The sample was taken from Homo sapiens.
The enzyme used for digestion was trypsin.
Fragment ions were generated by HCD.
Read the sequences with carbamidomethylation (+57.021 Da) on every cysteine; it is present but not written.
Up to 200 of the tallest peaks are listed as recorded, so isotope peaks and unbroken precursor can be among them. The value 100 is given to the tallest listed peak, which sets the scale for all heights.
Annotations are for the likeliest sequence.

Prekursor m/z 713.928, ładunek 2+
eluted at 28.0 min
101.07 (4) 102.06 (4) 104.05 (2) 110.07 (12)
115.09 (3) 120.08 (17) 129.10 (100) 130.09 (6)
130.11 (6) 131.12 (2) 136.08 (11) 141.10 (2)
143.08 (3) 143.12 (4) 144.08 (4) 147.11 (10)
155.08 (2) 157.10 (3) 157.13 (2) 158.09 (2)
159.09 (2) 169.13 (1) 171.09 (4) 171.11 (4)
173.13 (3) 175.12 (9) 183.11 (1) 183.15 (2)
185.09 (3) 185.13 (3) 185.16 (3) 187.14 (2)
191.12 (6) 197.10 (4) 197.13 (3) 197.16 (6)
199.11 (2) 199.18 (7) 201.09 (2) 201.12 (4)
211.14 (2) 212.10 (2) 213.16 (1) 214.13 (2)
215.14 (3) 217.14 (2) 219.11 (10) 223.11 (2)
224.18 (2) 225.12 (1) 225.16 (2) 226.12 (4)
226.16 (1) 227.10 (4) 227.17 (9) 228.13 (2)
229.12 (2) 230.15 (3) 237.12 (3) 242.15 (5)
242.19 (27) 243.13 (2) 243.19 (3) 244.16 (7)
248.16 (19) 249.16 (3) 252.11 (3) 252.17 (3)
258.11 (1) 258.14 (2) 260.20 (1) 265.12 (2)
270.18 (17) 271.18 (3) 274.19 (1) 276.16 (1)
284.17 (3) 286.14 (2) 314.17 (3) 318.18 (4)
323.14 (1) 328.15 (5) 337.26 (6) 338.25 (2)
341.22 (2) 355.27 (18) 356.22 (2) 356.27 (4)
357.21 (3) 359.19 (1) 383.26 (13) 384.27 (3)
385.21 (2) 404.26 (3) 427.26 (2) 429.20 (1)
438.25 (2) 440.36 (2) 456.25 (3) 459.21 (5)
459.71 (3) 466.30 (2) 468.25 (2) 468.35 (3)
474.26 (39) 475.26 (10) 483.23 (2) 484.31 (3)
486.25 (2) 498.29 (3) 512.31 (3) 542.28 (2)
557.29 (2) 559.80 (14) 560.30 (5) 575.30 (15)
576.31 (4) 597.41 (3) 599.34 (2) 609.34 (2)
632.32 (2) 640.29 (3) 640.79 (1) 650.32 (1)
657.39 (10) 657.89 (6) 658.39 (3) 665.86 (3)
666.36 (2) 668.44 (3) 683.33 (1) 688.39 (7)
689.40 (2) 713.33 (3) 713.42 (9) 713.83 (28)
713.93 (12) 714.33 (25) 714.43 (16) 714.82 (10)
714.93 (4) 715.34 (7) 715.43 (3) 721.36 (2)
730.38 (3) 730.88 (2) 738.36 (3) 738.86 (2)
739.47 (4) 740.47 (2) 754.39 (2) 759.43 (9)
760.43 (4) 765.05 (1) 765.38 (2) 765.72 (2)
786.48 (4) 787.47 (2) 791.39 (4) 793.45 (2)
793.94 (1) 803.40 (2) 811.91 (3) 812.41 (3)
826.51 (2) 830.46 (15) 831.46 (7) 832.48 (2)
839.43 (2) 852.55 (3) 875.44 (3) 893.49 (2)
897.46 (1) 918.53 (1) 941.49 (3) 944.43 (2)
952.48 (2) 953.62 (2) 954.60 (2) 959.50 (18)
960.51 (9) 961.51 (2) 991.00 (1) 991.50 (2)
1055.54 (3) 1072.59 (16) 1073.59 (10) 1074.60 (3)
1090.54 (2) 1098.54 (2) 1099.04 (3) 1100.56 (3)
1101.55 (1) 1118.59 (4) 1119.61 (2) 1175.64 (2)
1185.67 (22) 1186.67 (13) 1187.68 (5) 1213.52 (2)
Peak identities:
Imm-E	102.06
y1-H2O	129.10
y1-NH3	130.09
y1-H2O isotope	130.11
y1	147.11
b2-H2O	224.18
b2-NH3	225.16
y2-H2O	230.15
b2	242.19
b2 isotope	243.19
y2	248.16
y2 isotope	249.16
int(LEA)	314.17
int(TPE)	328.15
b3-H2O	337.26
b3-NH3	338.25
b3	355.27
b3 isotope	356.27
int(AAIT)	357.21
y3-H2O	359.19
int(LEAA)	385.21
int(LLEA)	427.26
int(TPET)	429.20
a4	440.36
y4-H2O	456.25
b4	468.35
y4	474.26
y4 isotope	475.26
int(KLLE)	484.31
y5-H2O	557.29
y5	575.30
y5 isotope	576.31
y12++	657.39
y12++ isotope	657.89
y12++ 2nd isotope	658.39
b6	668.44
y6	688.39
y6 isotope	689.40
precursor++	713.93
precursor++ isotope	714.43
precursor++ 2nd isotope	714.93
precursor++ 3rd isotope	715.43
b7	739.47
b7 isotope	740.47
y7	759.43
y7 isotope	760.43
y8	830.46
y8 isotope	831.46
y8 2nd isotope	832.48
b8	852.55
y9-H2O	941.49
y9	959.50
y9 isotope	960.51
y9 2nd isotope	961.51
y10	1072.59
y10 isotope	1073.59
y10 2nd isotope	1074.60
y11	1185.67
y11 isotope	1186.67
y11 2nd isotope	1187.68
Assignment: IKLLEAAITPETK (very high)
Theoretical neutral mass: 1425.8443 Da
Share of listed intensity explained: 51%
Species: Homo sapiens
Measured neutral mass: 1425.841 Da
Stretches of unproven order: P10-E11